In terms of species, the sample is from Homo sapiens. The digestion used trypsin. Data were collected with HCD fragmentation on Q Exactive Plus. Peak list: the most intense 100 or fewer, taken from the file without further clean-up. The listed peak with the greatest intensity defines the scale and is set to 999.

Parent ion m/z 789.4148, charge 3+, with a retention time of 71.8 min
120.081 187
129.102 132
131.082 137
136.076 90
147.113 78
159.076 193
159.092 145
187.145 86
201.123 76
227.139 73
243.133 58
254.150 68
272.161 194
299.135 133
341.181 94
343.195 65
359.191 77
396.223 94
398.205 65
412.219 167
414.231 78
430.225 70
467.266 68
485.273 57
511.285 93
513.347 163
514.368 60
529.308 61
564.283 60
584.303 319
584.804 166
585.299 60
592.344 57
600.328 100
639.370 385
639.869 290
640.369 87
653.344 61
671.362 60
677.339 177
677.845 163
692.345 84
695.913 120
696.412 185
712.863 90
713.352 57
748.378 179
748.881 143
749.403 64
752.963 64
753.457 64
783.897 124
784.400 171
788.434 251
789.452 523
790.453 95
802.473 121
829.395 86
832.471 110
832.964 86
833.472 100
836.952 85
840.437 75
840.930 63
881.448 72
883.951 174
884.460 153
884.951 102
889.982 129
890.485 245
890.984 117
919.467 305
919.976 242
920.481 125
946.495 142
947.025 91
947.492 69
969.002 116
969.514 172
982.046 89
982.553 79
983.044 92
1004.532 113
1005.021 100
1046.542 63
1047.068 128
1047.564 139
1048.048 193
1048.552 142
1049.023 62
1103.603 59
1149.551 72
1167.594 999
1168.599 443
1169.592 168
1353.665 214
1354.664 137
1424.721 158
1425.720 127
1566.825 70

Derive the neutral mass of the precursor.
By the relation M = (m/z − 1.00728) × 3, M is 2365.223 Da.

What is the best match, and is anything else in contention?
1. SALSAVASLAAAWPQLHQGC(cam)SLK	high

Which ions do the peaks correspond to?
1167.594 -> y10; 1168.599 -> y10 iso1; 584.303 -> y10^2; 919.467 -> y17^2; 919.976 -> y17^2 iso1; 1353.665 -> y11; 272.161 -> b3; 1048.048 -> y20^2; 159.076 -> b2; 748.378 -> y13^2; 677.339 -> y11^2; 883.951 -> y16^2; 784.400 -> y14^2 iso1; 1169.592 -> y10 iso2; 412.219 -> b5-H2O; 584.804 -> y10^2 iso1; 677.845 -> y11^2 iso1; 1424.721 -> y12; 884.460 -> y16^2 iso1; 159.092 -> imm W; 748.881 -> y13^2 iso1; 1048.552 -> y20^2 iso1; 131.082 -> a2; 1354.664 -> y11 iso1; 129.102 -> y1-H2O; 1425.720 -> y12 iso1; 920.481 -> y17^2 iso2; 783.897 -> y14^2; 969.002 -> y18^2; 1004.532 -> y19^2; 600.328 -> b7; 341.181 -> b4-H2O; 511.285 -> b6-H2O; 712.863 -> y12^2; 829.395 -> y7; 692.345 -> y6; 147.113 -> y1; 359.191 -> b4; 201.123 -> int(LS); 840.437 -> y15^2; 430.225 -> b5; 254.150 -> b3-H2O; 343.195 -> int(ALSA); 529.308 -> b6; 564.283 -> y5

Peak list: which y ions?
y1, y5, y6, y7, y10, y11, y12, y13, y14, y15, y16, y17, y18, y19 and y20.

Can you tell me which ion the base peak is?
What appears at m/z 1167.594 is y10, namely the last 10 residues (PQLHQGCSLK), charge 1+.

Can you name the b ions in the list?
b2, b3, b4, b5, b6 and b7.

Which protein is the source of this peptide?
Bromodomain adjacent to zinc finger domain protein 1A (BAZ1A, Q9NRL2), residues 518 to 540.